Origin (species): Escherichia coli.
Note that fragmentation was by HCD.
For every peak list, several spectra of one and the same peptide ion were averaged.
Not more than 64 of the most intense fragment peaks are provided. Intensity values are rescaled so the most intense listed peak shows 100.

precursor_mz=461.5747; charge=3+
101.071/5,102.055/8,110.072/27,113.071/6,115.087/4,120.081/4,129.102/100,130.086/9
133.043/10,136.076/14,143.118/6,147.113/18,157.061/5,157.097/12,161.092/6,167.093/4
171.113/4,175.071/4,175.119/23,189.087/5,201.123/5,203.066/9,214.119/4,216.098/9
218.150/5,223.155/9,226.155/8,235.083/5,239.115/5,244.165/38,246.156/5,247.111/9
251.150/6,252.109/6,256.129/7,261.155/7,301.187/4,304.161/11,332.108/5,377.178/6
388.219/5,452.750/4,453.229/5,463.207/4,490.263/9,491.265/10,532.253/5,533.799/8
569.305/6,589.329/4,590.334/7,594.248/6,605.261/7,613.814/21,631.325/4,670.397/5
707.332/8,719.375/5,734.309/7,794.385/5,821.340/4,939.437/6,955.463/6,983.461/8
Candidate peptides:
- GVC[+57.0215]TRVYTTTPK	fairly confident
Modifications: carbamidomethylation on C3 | Matched intensity: 40% | From protein: Small ribosomal subunit protein uS12 (rpsL, P0A7S3) | Residues: 32-43 | Taxon: Escherichia coli | Order not shown by the fragments: G1-V2, T4-T10
Identified fragments:
a2 129.102
y1-17 130.086
imm. C(cam) 133.043
imm. Y 136.076
y1 147.113
b2 157.097
y2-18 226.155
y2 244.165
y9^2 533.799
y10^2 613.814